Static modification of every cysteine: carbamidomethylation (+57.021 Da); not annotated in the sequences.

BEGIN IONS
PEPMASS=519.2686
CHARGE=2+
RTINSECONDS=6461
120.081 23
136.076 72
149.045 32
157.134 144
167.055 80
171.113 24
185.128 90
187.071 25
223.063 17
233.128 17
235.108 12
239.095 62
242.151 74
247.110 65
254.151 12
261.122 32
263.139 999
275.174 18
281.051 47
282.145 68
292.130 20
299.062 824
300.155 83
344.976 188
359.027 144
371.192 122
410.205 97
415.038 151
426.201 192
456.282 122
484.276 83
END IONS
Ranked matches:
  ALEGLQYPF - confident, 98%
Mods: none
Calculated monoisotopic mass: 1036.5229 Da
Error: -0.3 ppm
Matched intensity: 56%
Bond coverage: 5 of 8
Residues whose order the peaks leave open: A1-L2, E3-G4, P8-F9
Ion assignments: {"263.139": "y2", "426.201": "y3", "185.128": "b2", "371.192": "b4", "484.276": "b5", "157.134": "a2", "456.282": "a5", "171.113": "int. GL", "187.071": "int. EG", "233.128": "int. YP-28", "242.151": "int. LQ", "261.122": "int. YP", "282.145": "int. LEG-18", "292.130": "int. QY", "300.155": "int. LEG", "120.081": "immonium F", "136.076": "immonium Y"}

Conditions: organism=Homo sapiens. Sample conditions: clinical group: ovarian cancer metastasis; extract: ECM enrichment, urea solubilization, trypsin digest. Peptides were produced with trypsin as the protease. Source instrument: Q Exactive.